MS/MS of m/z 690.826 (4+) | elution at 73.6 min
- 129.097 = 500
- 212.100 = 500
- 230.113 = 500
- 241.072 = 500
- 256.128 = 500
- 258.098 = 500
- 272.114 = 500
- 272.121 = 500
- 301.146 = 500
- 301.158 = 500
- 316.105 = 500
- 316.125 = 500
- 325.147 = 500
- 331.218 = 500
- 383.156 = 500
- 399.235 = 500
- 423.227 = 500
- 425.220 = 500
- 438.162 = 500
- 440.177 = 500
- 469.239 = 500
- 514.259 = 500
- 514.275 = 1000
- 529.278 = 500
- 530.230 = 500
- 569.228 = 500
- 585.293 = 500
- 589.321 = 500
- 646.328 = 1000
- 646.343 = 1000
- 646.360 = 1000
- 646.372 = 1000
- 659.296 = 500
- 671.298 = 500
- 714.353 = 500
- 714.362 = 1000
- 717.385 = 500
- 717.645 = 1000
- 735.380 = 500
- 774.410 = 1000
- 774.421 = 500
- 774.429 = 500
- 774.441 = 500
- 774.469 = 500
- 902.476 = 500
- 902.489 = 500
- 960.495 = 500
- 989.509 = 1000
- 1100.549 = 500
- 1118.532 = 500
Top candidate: SAAAAAAAEAAEAEAEGAEESGAGAGEEIAK
Estimated confidence: fairly high
PTMs: none
Elemental formula: C111H178N32O50
Calculated monoisotopic mass: 2759.2370 Da
Explained intensity: 29%
Bonds covered: 12 of 30
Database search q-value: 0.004
Precursor neutral mass: 2759.275 Da
Fragment assignments: b3-18 212.100, b3 230.113, b4 301.146, y9^2+ 423.227, b6-18 425.220, b7 514.259, b8 585.293, y5 589.321, y6 646.343, b9 714.353, y7 717.385, y8 774.410, y11 989.509, y12 1118.532

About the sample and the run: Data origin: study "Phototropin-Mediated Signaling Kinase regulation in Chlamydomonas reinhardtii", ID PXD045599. Species of origin: Chlamydomonas reinhardtii. The sample was digested using trypsin. Instrument: TripleTOF 5600.